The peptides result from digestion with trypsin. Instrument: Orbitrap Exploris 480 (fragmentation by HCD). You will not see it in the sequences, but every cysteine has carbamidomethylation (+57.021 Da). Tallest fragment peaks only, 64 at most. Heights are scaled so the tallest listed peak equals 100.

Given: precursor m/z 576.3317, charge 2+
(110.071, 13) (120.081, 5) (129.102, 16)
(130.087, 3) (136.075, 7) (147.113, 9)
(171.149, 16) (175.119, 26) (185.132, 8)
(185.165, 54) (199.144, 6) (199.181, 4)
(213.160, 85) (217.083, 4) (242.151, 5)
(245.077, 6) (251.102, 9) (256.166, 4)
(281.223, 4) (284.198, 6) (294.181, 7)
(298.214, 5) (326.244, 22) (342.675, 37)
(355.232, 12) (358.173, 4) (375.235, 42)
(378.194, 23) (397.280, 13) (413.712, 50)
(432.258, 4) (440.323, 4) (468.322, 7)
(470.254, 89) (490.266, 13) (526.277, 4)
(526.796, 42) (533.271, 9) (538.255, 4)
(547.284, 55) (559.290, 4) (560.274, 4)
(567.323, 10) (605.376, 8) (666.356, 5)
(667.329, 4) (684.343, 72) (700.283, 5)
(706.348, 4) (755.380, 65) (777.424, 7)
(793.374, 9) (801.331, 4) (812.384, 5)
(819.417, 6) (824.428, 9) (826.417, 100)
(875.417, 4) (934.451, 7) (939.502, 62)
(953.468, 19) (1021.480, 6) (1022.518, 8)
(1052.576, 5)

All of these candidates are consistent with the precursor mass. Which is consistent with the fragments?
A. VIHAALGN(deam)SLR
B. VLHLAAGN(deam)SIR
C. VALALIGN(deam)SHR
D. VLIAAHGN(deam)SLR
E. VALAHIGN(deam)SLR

VLIAAHGN(deam)SLR (D).

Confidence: confident, 99%
Peaks accounted for: 175.119 (y1 +R), 375.235 (y3 +SL), 490.266 (y4 +N(deam)), 547.284 (y5 +G), 684.343 (y6 +H), 342.675 (y6++), 755.380 (y7 +A), 378.194 (y7++), 826.417 (y8 +A), 413.712 (y8++), 939.502 (y9 +I), 470.254 (y9++), 1052.576 (y10 +L), 526.796 (y10++), 213.160 (b2 +VL), 326.244 (b3 +I), 397.280 (b4 +A), 468.322 (b5 +A), 605.376 (b6 +H), 777.424 (b8 +GN(deam)), 185.165 (a2), 440.323 (a5), 567.323 (precursor-H2O++), 256.166 (int(IAA)), 298.214 (int(LIA)), 110.071 (immonium H)